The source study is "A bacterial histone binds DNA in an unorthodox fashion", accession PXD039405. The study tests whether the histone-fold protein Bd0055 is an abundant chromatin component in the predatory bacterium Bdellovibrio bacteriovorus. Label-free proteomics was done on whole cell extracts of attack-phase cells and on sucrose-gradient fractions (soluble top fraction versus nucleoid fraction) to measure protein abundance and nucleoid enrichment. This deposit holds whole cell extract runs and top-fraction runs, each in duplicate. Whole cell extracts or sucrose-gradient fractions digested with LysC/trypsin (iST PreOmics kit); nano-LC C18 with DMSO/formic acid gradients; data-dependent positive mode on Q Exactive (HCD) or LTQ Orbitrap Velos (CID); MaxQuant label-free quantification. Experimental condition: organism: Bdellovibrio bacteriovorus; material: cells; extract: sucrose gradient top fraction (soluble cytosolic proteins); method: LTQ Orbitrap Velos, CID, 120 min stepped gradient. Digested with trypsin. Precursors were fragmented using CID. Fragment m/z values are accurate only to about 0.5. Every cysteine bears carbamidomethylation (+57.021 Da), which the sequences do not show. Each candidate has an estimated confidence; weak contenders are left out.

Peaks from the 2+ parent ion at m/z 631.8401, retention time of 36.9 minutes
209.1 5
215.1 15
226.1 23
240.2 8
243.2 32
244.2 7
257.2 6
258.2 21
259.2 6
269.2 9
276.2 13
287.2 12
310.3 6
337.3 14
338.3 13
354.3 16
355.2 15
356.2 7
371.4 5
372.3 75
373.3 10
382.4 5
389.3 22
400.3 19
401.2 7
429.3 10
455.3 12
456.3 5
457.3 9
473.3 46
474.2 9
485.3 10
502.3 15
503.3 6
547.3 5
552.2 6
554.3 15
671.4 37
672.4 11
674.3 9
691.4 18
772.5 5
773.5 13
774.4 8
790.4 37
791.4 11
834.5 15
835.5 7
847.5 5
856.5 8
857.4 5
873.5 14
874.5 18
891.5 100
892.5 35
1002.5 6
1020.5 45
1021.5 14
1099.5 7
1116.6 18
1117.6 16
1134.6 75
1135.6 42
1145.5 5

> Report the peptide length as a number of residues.
The peptide is 11 residues long.

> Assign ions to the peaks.
y(3): 372.3
y(4): 473.3
y(6): 671.4
y(7): 834.5
y(8): 891.5
y(9): 1020.5
y(10): 1134.6
b(2): 243.2
b(4): 429.3
b(6): 691.4
b(7): 790.4
b(10): 1116.6
y(2)-H2O: 257.2
y(2)-NH3: 258.2
y(4)-H2O: 455.3
y(5)-H2O: 554.3
y(9)-H2O: 1002.5
b(2)-NH3: 226.1
b(6)-NH3: 674.3
b(7)-H2O: 772.5
b(7)-NH3: 773.5
b(10)-NH3: 1099.5
a(2): 215.1
b(3)-H2O or y(3)-H2O: 354.3
b(8)-H2O or y(8)-H2O: 873.5
y(8)-NH3 or b(8)-NH3: 874.5
y(3) M+1: 373.3
y(4) M+1: 474.2
y(6) M+1: 672.4
b(7)-NH3 M+1: 774.4
b(7) M+1: 791.4
y(7) M+1: 835.5
y(8) M+1: 892.5
y(9) M+1: 1021.5
y(10) M+1: 1135.6

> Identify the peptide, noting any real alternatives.
KNEGYVVTPQK
Estimated confidence: 0.99
Close rivals: none in contention

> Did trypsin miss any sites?
Uncut after K1; total 1.

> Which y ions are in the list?
y3, y4, y6, y7, y8, y9 and y10.